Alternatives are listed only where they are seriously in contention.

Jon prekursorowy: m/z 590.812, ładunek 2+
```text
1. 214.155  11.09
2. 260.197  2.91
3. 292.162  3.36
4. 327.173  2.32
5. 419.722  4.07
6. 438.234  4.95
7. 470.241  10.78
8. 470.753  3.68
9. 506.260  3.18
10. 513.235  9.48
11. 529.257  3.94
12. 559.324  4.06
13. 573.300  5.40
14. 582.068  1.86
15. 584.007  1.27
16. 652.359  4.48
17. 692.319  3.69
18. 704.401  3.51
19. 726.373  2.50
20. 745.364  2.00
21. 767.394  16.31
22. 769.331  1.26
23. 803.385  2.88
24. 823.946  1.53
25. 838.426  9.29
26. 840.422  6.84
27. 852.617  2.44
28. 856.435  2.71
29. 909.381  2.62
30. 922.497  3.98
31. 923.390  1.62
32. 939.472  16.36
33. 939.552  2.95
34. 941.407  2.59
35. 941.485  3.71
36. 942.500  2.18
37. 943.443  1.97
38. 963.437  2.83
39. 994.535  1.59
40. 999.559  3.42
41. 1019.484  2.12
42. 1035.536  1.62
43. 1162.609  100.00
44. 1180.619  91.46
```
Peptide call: QITADK(+86.04)QYK
Confidence in the match: 85%
Lower-ranked matches: n/a
Modified residues: hydroxyisobutyrylation on K6 | Elemental formula: C52H85N13O18 | Monoisotopic mass: 1179.6136 Da | Explained intensity: 48% | Bonds covered: 5 of 8
Fragment assignments: 438.234 y(3) +QYK; 652.359 y(4) +K(+86.04); 767.394 y(5) +D; 838.426 y(6) +A; 419.722 y(6) 2+; 939.472 y(7) +T; 470.241 y(7) 2+; 529.257 b(5); 1035.536 y(8)-NH3; 726.373 b(6)-NH3; 214.155 a(2); 1180.619 parent; 506.260 int K(+86.04)QY

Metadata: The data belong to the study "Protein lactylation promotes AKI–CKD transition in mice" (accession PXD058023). The sample material stems from Mus musculus. Cleaved with trypsin. Run on timsTOF Pro. The software merged each recognised isotope cluster into one peak at charge 1.